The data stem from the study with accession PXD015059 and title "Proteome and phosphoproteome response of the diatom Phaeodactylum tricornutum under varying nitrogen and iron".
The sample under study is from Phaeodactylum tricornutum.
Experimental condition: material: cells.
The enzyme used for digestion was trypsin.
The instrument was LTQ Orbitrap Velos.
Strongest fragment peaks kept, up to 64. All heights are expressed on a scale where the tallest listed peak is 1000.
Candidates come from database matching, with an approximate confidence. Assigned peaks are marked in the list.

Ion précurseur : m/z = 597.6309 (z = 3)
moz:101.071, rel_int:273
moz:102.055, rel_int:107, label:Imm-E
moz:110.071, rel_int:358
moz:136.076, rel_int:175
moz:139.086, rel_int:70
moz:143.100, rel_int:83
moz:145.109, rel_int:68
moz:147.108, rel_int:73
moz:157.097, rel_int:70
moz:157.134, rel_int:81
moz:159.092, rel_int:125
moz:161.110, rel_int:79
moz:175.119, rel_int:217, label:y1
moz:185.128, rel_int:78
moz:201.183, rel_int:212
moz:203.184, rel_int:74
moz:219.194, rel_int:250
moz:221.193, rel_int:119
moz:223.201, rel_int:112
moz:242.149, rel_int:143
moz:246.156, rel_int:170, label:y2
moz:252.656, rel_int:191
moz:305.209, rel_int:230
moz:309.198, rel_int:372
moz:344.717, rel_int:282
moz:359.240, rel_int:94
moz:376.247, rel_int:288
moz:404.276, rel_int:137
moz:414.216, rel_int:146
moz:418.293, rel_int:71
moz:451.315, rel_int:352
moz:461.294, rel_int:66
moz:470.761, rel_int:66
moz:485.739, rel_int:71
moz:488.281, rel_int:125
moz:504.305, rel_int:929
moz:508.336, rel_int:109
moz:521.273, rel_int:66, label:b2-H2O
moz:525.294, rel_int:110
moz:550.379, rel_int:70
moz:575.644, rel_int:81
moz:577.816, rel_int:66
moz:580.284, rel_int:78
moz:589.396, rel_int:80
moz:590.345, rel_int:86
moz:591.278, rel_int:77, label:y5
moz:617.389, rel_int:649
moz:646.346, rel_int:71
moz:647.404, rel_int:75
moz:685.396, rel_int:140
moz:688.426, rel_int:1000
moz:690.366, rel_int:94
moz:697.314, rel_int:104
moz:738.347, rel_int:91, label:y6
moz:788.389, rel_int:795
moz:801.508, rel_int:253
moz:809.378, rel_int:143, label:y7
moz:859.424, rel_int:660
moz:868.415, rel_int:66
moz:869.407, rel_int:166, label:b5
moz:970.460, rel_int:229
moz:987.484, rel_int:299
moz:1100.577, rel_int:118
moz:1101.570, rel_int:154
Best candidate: (+304.21)-M(+15.99)SVC(+57.02)ALAFTEN(+0.98)AR
Match probability: 55%